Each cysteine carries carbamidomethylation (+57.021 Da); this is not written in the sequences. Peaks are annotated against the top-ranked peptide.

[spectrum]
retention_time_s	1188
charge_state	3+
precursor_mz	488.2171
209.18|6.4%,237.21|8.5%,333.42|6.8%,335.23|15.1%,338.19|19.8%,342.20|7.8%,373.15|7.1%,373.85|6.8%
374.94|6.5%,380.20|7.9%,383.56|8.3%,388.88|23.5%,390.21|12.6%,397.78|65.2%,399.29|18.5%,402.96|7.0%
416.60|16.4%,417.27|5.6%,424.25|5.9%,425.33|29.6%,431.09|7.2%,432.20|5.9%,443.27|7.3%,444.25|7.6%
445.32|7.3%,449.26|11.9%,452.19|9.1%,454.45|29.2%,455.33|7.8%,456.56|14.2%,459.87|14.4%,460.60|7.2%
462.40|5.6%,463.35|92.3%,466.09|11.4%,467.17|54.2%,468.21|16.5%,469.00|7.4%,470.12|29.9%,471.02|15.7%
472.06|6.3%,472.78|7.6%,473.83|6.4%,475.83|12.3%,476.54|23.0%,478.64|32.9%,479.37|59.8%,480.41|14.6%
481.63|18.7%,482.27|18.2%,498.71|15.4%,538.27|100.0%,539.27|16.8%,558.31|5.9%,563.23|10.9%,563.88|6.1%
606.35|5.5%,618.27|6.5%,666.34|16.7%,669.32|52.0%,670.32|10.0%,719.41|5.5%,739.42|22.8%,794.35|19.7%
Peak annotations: 338.19 -> y2, 467.17 -> y3, 538.27 -> y4, 669.32 -> y5, 335.23 -> y5^2, 399.29 -> y6^2, 666.34 -> b7, 794.35 -> b8, 397.78 -> b8^2, 463.35 -> b9^2, 498.71 -> b10^2, 563.23 -> b11^2, 449.26 -> y3-18, 388.88 -> b8-18^2, 452.19 -> a5, 482.27 -> p-18^3, 468.21 -> y3 13C, 539.27 -> y4 13C, 670.32 -> y5 13C
Suggested sequence: GDHVAGEQMAEYR, probability 99%
Precursor mass error: -0.8 ppm; Share of listed intensity explained: 51%; Bonds covered: 5 of 12; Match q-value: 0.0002; Observed mass: 1461.629 Da

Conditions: Sample conditions: run type: standard; material: synthetic tryptic peptide pool. The spectra come from Orbitrap Fusion ETD, and fragmentation was by CID. Low-resolution MS/MS; allow 0.5 m/z on fragment masses. Material: synthetic peptides.